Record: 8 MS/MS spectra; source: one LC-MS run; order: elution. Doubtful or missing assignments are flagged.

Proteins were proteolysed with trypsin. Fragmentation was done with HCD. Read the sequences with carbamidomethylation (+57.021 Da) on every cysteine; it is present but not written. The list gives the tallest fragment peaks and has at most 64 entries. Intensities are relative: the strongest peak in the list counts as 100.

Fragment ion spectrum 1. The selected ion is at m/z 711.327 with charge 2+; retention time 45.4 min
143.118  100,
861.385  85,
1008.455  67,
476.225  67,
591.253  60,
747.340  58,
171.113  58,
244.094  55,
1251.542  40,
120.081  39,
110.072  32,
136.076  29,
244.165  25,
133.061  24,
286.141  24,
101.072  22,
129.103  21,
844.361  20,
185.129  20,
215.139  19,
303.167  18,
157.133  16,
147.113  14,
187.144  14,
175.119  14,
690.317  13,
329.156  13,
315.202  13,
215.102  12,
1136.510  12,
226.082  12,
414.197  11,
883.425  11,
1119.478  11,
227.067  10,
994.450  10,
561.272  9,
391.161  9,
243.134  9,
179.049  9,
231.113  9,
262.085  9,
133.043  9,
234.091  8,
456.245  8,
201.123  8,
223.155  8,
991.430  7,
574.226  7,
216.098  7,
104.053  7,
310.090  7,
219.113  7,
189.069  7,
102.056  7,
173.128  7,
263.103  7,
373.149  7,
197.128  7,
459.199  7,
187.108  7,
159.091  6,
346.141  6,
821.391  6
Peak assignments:
- 175.119: y1 +R
- 329.156: y3 +N(-nh3)G
- 476.225: y4 +F
- 591.253: y5 +D
- 690.317: y6 +V
- 747.340: y7 +G
- 861.385: y8 +N
- 1008.455: y9 +F
- 1136.510: y10 +Q
- 1251.542: y11 +D
- 171.113: b2 +AV
- 286.141: b3 +D
- 414.197: b4 +Q
- 561.272: b5 +F
- 459.199: y4-NH3
- 574.226: y5-NH3
- 844.361: y8-NH3
- 991.430: y9-NH3
- 1119.478: y10-NH3
- 143.118: a2
- 187.108: int VD-CO
- 215.102: int VD
- 216.098: int DQ-CO
- 244.094: int DQ
- 263.103: int DF
- 391.161: int DQF
- 101.072: imm Q
- 120.081: imm F
Assignment: AVDQFNGVDFN(-nh3)GR
Confidence: 75%
Not ruled out: -

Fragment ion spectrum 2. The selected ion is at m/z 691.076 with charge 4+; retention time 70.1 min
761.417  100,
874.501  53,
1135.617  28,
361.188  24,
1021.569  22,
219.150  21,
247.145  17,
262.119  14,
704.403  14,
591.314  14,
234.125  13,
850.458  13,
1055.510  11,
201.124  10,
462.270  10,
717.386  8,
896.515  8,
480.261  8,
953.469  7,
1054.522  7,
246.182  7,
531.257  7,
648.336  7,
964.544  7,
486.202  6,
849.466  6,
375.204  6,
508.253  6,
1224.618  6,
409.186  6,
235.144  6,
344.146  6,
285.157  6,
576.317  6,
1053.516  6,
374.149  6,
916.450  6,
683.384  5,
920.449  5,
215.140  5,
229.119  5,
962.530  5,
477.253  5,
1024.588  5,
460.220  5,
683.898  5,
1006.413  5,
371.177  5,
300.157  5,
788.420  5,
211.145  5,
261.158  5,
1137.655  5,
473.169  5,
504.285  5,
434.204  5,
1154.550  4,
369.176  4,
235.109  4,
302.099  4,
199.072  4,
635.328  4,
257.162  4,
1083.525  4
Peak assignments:
- 953.469: y9
- 1054.522: y10 +T
- 1224.618: y12 +AV
- 374.149: b3 +VNC
- 1006.413: b8
Assignment: VNCPLCDFAPFSQAVTGSGNQYSIK selected as M+1
Confidence: 60%
Not ruled out: -

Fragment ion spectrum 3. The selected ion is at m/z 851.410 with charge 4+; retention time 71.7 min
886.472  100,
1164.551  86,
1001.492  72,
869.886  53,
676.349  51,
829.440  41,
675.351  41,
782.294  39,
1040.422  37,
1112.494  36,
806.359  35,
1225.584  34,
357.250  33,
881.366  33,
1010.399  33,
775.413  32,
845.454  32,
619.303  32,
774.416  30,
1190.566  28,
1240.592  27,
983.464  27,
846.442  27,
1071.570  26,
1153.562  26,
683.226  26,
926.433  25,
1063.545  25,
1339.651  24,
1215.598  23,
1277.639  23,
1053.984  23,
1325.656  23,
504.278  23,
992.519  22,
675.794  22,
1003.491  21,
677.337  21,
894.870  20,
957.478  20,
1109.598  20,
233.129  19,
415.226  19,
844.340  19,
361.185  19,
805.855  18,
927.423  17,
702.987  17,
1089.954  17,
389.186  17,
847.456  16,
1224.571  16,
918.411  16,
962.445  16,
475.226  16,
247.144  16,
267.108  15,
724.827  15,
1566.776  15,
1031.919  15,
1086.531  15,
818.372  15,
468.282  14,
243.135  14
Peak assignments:
- 504.278: y4
- 619.303: y5 +D
- 829.440: y7 +PL
- 415.226: y7++
- 886.472: y8 +G
- 1001.492: y9 +D
- 1164.551: y10 +Y
- 1277.639: y11 +L
- 267.108: b2 +HE
- 683.226: b6
- 782.294: b7 +V
- 881.366: b8 +V
- 1010.399: b9 +E
- 675.794: b12++ +KPD
- 805.855: b14++ +PY
- 869.886: b15++ +Q
- 926.433: b16++ +I
- 1053.984: b19-H2O++
- 243.135: int EI
- 806.359: b14++ 13C
Assignment: HEGDEDVVEKPDPYQIATTLYDGPLDEISR selected as M+1
Confidence: 99%
Not ruled out: -
Bonds covered: 16 of 29
Residues whose order the peaks leave open: H1-E2, G3-D6, K10-D12, P13-Y14, A17-T19, P24-L25, E27-R30

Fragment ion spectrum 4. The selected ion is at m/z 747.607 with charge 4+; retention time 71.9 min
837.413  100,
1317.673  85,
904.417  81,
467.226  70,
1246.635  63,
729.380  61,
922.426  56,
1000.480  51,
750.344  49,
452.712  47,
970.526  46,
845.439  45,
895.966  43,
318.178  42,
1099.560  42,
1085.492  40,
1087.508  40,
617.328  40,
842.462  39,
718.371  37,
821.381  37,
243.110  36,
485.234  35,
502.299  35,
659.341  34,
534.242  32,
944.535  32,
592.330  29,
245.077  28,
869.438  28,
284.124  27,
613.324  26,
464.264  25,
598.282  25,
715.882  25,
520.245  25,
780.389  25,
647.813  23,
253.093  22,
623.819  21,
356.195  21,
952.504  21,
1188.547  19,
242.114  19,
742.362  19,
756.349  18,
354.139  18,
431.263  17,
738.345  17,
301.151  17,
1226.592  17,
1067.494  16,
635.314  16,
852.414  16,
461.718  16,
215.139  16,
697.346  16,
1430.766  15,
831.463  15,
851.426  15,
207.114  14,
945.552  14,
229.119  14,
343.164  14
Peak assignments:
- 318.178: y3 +NGK
- 431.263: y4 +L
- 502.299: y5 +A
- 617.328: y6 +D
- 780.389: y7 +Y
- 837.413: y8 +G
- 1000.480: y9 +Y
- 1087.508: y10 +S
- 1188.547: y11 +T
- 243.110: b3 +NAG
- 356.195: b4 +L
- 485.234: b5 +E
- 756.349: b8 +PSS
- 869.438: b9 +I
- 1226.592: b12 +IDE
- 301.151: y3-NH3
- 467.226: b5-H2O
- 738.345: b8-H2O
- 851.426: b9-H2O
- 852.414: b9-NH3
- 613.324: int PSSIID
Assignment: NAGLEPSSIIDEVTGNSNTSYGYDALNGK selected as M+1
Confidence: 95%
Not ruled out: -
Bonds covered: 15 of 28
Residues whose order the peaks leave open: N1-G3, P6-S8, I10-E12, V13-N18, N27-K29

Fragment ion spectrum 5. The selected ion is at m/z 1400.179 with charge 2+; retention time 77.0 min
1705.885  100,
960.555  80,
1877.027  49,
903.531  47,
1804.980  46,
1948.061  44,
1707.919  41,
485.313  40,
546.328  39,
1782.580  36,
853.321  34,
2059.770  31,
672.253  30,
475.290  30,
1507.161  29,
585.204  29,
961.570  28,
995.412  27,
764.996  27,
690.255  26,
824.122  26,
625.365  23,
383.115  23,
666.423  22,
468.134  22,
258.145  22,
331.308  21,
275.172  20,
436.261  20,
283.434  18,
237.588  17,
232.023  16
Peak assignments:
- 275.172: y2 +QK
- 475.290: y4 +TV
- 546.328: y5 +A
- 903.531: y8 +PFI
- 960.555: y9 +G
- 1705.885: y16
- 1804.980: y17 +V
- 690.255: b7
- 853.321: b8 +Y
- 995.412: b10 +AA
- 258.145: y2-NH3
- 672.253: b7-H2O
Assignment: N(deam)GTETDAYAAVGDNAFLQGPFIATVQK
Confidence: 80%
Not ruled out: -

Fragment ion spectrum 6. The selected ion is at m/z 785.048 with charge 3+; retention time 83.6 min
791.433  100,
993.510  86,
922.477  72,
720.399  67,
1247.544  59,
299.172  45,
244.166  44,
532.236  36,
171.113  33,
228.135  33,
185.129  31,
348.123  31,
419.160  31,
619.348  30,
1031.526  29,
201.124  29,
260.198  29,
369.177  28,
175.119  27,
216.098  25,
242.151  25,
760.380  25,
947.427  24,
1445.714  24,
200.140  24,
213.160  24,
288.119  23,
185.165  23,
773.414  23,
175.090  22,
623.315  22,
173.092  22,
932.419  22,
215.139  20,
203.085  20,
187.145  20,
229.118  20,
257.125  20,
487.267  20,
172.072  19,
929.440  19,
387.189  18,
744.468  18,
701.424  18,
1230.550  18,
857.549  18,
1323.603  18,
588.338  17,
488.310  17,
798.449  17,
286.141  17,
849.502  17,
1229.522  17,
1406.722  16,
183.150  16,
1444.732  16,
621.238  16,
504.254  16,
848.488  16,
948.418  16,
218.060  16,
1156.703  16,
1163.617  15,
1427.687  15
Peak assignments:
- 260.198: y2 +IK
- 187.145: y3++ +I
- 488.310: y4 +D
- 619.348: y5 +M
- 720.399: y6 +T
- 791.433: y7 +A
- 922.477: y8 +M
- 993.510: y9 +A
- 1163.617: y11 +GL
- 229.118: b2 +LD
- 286.141: b3 +G
- 387.189: b4 +T
- 947.427: b9
- 1247.544: b13
- 369.177: b4-H2O
- 1229.522: b13-H2O
- 201.124: a2
- 171.113: int IG
- 173.092: int AT
- 175.090: int AM-CO
- 185.129: int LA
- 203.085: int AM
- 215.139: int TI
- 218.060: int GC
- 242.151: int AGL
- 299.172: int GAGL
- 348.123: int TMD
- 419.160: int ATMD
Assignment: LDGTIGCMVN(deam)GAGLAMATMDIIK
Confidence: 90%
Not ruled out: -
Bonds covered: 14 of 22
Residues whose order the peaks leave open: L1-D2, I5-V9, N10-A12, I22-K23

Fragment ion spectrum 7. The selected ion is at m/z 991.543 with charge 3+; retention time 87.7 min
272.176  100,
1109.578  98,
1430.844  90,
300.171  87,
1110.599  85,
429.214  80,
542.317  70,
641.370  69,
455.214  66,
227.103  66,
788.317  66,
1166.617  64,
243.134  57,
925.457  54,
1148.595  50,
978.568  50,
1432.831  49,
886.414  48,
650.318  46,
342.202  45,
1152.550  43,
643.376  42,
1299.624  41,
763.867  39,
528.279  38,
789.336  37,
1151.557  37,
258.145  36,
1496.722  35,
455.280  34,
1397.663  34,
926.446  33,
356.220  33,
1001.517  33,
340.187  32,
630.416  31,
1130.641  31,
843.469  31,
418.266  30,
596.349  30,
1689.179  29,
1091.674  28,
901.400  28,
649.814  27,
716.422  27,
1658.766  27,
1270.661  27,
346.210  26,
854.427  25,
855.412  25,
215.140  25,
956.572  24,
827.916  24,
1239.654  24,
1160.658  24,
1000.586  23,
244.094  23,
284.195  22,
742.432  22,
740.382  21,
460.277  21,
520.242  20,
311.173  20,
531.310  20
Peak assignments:
- 346.210: y3 +AQK
- 643.376: y6 +TPV
- 742.432: y7 +V
- 978.568: y9 +HV
- 1091.674: y10 +I
- 1430.844: y13 +PEI
- 1109.578: y20++
- 300.171: b2 +WI
- 429.214: b3 +E
- 641.370: b5 +LV
- 258.145: y2-NH3
- 272.176: a2
- 340.187: int IPE
- 342.202: int ELV
- 356.220: int IEL
- 455.214: int PEID
Assignment: WIELVIPEIDMSDPEIIHVVTPVAQK selected as M+1
Confidence: 90%
Not ruled out: -
Bonds covered: 10 of 25
Residues whose order the peaks leave open: W1-I2, L4-V5, P7-D13, P14-I16, H18-V19, T21-V23, A24-K26

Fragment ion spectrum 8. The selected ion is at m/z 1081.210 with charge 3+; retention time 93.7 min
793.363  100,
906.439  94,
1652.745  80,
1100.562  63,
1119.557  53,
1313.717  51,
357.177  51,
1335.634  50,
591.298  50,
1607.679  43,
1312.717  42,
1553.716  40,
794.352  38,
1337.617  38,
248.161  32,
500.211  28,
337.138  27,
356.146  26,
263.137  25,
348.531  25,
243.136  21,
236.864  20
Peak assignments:
- 248.161: y2 +TK
- 591.298: y5 +LDD
- 793.363: y7 +SD
- 906.439: y8 +L
- 1119.557: y10 +NV
- 1335.634: y12 +SE
- 1652.745: y15 +TSE
- 243.136: b2 +LE
- 357.177: b3 +N
- 1100.562: b9
- 1312.717: b11 +IV
- 356.146: int PEE
- 1313.717: b11 13C
Assignment: LENLFKPEEIVYLTSESENVLSDLDDTK selected as M+1
Confidence: 90%
Not ruled out: -
Bonds covered: 11 of 27
Residues whose order the peaks leave open: L1-E2, L4-E9, I10-V11, Y12-L13, T14-E16, S17-E18, N19-V20, S22-D23, L24-D26, T27-K28